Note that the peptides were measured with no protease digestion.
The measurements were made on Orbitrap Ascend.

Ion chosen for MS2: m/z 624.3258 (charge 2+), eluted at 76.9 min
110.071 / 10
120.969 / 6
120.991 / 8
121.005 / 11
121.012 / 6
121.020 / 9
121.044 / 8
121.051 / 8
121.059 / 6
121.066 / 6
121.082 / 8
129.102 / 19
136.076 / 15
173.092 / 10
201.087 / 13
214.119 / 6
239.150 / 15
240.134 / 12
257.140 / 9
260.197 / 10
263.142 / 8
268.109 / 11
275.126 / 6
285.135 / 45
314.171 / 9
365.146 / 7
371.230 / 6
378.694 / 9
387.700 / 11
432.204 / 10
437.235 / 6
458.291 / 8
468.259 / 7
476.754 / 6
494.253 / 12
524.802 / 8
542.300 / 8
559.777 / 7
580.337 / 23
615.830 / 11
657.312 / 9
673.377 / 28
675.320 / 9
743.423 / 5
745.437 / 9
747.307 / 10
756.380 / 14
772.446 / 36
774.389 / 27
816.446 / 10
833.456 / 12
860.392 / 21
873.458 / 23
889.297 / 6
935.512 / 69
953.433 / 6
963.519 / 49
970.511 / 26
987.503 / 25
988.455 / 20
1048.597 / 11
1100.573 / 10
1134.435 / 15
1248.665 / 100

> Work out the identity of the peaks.
110.071: H immonium
257.140: a2
260.197: y2
285.135: b2
371.230: y3-NH3
432.204: b3
747.307: b6
816.446: y7
860.392: b7
963.519: y8
988.455: b8
1100.573: y9

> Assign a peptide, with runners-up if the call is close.
FHFEEGIQKL
Estimated confidence: 99%
Probable co-eluting peptide: EAIYVTRHLF, charge 2, m/z 624.84; its peaks: b2 201.087, b3 314.171, y5 673.377, y6 772.446, b7 833.456, y7 935.512, b8 970.511, y8 1048.597